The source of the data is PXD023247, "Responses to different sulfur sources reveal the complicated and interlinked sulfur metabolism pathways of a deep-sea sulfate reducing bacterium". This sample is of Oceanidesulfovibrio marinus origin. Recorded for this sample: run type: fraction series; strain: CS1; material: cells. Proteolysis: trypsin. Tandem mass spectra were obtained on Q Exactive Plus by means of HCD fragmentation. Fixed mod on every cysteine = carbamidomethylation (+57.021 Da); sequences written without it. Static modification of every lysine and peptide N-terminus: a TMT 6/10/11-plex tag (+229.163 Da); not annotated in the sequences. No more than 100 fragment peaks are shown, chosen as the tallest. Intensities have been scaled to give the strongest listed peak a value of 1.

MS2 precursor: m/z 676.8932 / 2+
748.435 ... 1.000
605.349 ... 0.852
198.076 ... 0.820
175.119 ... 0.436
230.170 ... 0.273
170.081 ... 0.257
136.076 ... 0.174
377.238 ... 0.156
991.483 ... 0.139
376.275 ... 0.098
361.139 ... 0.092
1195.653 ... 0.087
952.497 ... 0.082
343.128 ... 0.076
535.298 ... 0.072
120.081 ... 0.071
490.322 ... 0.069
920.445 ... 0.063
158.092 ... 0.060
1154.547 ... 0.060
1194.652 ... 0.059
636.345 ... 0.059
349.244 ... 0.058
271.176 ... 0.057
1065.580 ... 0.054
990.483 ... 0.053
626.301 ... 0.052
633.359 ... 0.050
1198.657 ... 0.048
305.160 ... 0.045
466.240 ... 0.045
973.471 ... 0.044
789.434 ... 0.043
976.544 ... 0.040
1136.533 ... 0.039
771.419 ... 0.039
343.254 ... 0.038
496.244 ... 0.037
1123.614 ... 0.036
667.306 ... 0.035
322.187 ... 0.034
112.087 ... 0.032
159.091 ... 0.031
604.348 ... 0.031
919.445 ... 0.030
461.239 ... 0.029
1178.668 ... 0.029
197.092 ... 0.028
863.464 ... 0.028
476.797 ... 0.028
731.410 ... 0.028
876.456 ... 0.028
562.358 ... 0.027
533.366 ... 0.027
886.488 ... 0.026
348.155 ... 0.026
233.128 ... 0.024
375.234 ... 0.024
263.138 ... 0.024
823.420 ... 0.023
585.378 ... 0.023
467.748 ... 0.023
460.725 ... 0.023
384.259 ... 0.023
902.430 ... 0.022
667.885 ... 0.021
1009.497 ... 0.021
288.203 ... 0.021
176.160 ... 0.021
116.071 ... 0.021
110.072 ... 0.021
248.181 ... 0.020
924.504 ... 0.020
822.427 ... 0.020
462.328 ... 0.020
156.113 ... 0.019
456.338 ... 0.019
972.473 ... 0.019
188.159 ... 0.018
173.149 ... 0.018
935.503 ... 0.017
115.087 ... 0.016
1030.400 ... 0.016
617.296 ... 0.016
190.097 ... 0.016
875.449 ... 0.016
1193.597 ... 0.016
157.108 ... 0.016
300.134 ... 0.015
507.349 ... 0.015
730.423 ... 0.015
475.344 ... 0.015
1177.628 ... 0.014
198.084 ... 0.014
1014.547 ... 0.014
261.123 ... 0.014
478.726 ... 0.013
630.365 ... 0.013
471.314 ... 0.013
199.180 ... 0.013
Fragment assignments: y1 at 175.119, y2 at 288.203, y6 at 748.435, y7 at 863.464, y8 at 976.544, b1 at 377.238, b2 at 490.322, b3 at 605.349, b5 at 789.434, b6 at 952.497, b7 at 1065.580, b8 at 1178.668, y1-H2O at 157.108, y1-NH3 at 158.092, y2-NH3 at 271.176, y3-NH3 at 384.259, y6-H2O at 730.423, y6-NH3 at 731.410, b5-H2O at 771.419, a1 at 349.244, a2 at 462.328, a6 at 924.504, precursor-H2O++ at 667.885, PSY internal at 348.155, PSYI internal at 461.239, Imm-R-NH3 at 112.087, Imm-F at 120.081, Imm-Y at 136.076, cleaved tag at 230.170
Sequences that fit:
1. FIDPSYIIR (confident, 99%)
Modified residues: only the fixed ones
Error: +1.2 ppm
Matched intensity: 53%
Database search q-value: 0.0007
Order not fixed by the main ion series: P4-S5